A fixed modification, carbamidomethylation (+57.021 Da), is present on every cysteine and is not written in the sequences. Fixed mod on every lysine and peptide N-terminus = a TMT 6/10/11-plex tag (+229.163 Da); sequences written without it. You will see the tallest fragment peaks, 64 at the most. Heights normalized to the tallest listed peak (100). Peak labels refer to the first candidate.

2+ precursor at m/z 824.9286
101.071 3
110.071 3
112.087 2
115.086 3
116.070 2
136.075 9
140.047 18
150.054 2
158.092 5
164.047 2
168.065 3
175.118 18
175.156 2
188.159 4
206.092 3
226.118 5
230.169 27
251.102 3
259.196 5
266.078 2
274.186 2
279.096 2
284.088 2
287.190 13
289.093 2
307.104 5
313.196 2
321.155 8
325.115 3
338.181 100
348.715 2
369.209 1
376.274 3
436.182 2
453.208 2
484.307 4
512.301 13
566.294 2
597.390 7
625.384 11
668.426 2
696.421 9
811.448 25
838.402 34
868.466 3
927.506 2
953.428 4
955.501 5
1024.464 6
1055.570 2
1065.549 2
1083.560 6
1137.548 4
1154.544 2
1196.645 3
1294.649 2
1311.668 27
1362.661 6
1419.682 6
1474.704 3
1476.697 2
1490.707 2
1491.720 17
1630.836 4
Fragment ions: 175.118 y1, 338.181 y2, 453.208 y3, 566.294 y4, 838.402 y7, 953.428 y8, 1024.464 y9, 1137.548 y10, 1362.661 y12, 287.190 b1, 512.301 b3, 625.384 b4, 696.421 b5, 811.448 b6, 868.466 b7, 955.501 b8, 1083.560 b9, 1196.645 b10, 1311.668 b11, 158.092 y1-NH3, 321.155 y2-NH3, 436.182 y3-NH3, 1065.549 b9-H2O, 1294.649 b11-NH3, 259.196 a1, 484.307 a3, 597.390 a4, 668.426 a5, 927.506 a8, 1055.570 a9, 226.118 internal PQ, 251.102 internal DY-CO, 279.096 internal DY, 101.071 imm Q, 112.087 imm R-NH3, 136.075 imm Y, 230.169 whole tag
Possible identities:
1. GPQLADGSQLDYR (99%)
Mass error: +0.4 ppm | Intensity explained: 79% | Bonds covered: 11 of 12 | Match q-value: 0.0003 | From protein: Delta(14)-sterol reductase (NEMVEDRAFT_v1g136737, A7SXI1) | Location: 95-107 | Measured neutral mass: 1647.843 Da

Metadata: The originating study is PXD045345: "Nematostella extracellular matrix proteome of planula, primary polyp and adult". The sample was obtained from Nematostella vectensis. Sample details: material: decellularized mesoglea (extracellular matrix). Peptides were generated by digestion with trypsin. These spectra were measured on Q Exactive.